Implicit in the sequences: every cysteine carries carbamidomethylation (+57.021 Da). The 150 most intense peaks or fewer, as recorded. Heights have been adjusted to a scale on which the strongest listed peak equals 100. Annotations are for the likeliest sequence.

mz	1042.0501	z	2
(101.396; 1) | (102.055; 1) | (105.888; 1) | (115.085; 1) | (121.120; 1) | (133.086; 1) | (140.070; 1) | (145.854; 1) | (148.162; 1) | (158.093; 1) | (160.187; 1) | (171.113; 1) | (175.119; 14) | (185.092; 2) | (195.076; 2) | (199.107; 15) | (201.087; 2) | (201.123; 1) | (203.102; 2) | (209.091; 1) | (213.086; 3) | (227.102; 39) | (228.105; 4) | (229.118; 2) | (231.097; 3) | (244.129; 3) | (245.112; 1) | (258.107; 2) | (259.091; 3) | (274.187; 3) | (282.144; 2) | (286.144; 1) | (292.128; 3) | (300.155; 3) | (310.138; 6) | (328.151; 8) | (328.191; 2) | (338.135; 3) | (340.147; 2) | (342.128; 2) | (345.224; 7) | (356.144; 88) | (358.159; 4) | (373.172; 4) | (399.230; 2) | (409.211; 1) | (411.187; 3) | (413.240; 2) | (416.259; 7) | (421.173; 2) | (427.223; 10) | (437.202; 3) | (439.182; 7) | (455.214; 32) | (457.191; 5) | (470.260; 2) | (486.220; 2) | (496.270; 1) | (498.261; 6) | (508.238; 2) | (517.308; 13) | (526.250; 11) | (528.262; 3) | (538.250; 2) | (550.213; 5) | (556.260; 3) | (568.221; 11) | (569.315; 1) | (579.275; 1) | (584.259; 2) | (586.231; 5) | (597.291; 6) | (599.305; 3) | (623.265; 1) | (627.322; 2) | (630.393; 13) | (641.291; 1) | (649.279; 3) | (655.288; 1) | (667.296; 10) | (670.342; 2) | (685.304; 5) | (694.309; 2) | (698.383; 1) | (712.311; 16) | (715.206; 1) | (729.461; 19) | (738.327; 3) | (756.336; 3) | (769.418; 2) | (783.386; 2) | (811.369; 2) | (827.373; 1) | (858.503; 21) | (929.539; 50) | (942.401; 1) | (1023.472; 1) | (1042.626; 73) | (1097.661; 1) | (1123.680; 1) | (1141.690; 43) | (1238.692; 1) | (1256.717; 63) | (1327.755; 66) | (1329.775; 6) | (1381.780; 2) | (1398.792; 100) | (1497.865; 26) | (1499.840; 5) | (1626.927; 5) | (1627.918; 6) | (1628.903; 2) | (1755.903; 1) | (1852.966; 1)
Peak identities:
1398.79,y14+
356.14,internal-PEE
1327.76,y13+
1256.72,y12+
929.54,y9+
1141.69,y11+
227.10,internal-PE
455.21,internal-PEEV
1497.87,y15+
858.50,y8+
729.46,y7+
199.11,internal-TP
175.12,y1+
517.31,y5+
630.39,y6+
526.25,internal-PEEVA
568.22,b5-H2O+
667.30,b6-H2O+
328.15,b3+
416.26,y4+
439.18,b4-H2O+
345.22,y3+
597.29,internal-PEEVAA
310.14,b3-H2O+
685.30,b6+
457.19,b4+
586.23,b5+
228.11,internal-PE iso1
358.16,internal-EEV
259.09,internal-EE
231.10,b2+
300.16,a3+
738.33,b7-H2O+
274.19,y2+
213.09,b2-H2O+
338.14,internal-PEE-H2O
244.13,internal-TAA
756.34,b7+
229.12,internal-EV
413.24,internal-VLAE
258.11,internal-AAD
203.10,a2+
340.15,internal-EEV-H2O
399.23,y4-NH3+
1381.78,y14-NH3+
201.09,internal-AE
1023.47,b10-H2O+
942.40,b9+
201.12,internal-EV-CO
827.37,b8+
1123.68,y11-H2O+
1238.69,y12-H2O+
209.09,internal-PE-H2O
171.11,internal-VA
158.09,y1-NH3+
102.06,a1+
Proposed peptide: ETPEEVAADVLAEVITAAVR, probability 99%
Molecular formula: C90H151N23O33; Calculated monoisotopic mass: 2082.0845 Da; Mass error: +0.6 ppm; Share of listed intensity explained: 78%; Neutral mass: 2082.086 Da; Residues whose order the peaks leave open: E1-T2, V10-L11

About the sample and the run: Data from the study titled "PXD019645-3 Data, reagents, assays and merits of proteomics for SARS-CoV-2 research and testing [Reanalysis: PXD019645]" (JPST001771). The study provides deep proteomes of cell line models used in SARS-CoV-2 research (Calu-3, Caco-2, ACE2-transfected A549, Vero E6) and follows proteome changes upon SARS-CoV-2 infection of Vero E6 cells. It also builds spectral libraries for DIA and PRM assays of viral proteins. Sample conditions: material: cells. For digestion, trypsin was used. MS/MS acquired on Orbitrap Fusion Lumos.